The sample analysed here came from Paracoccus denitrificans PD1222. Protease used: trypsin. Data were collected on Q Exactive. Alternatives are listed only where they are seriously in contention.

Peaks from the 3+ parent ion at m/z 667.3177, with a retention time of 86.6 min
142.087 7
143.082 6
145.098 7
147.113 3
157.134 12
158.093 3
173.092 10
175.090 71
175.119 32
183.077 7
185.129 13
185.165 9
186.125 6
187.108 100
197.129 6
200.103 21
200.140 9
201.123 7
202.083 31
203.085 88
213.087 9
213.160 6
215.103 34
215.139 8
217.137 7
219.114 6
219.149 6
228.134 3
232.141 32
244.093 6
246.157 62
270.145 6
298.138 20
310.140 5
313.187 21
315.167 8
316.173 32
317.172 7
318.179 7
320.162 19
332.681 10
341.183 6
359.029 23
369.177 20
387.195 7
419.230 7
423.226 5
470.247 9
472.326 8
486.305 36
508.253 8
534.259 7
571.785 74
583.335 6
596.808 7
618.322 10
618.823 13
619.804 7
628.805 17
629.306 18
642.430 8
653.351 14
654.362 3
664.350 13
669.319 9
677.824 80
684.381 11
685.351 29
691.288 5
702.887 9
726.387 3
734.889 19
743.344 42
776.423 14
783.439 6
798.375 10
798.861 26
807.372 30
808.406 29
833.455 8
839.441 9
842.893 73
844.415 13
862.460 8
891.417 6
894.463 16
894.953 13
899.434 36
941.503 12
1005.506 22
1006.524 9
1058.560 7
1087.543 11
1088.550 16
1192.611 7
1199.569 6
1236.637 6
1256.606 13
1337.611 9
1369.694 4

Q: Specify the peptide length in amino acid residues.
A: It contains 17 residues.

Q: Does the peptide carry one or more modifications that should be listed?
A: None.

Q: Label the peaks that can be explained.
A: 203.09 -> b2, 677.82 -> y11^2, 571.79 -> y9^2, 842.89 -> y14^2, 175.09 -> a2, 899.43 -> y15^2, 175.12 -> y1, 316.17 -> b3, 232.14 -> y2, 807.37 -> y13^2, 798.86 -> y13-NH3^2, 200.10 -> int(AQ), 313.19 -> int(LAQ), 664.35 -> y5, 185.13 -> int(LA), 157.13 -> int(LA-CO), 798.38 -> y13-H2O^2, 332.68 -> y5^2, 1337.61 -> y11-NH3, 213.09 -> int(PD), 508.25 -> y4, 158.09 -> y1-NH3

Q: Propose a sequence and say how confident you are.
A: AMLAQMPDSYLDRFEGR - confident, 99%
Probable second peptide in the scan: DVTAFVLGGHGDTM[+15.9949]VPLTR [z=3] - 215.10 -> b2, 486.31 -> y4, 534.26 -> b5, 833.46 -> y7, 1005.51 -> y9, 1256.61 -> y12, 1369.69 -> y13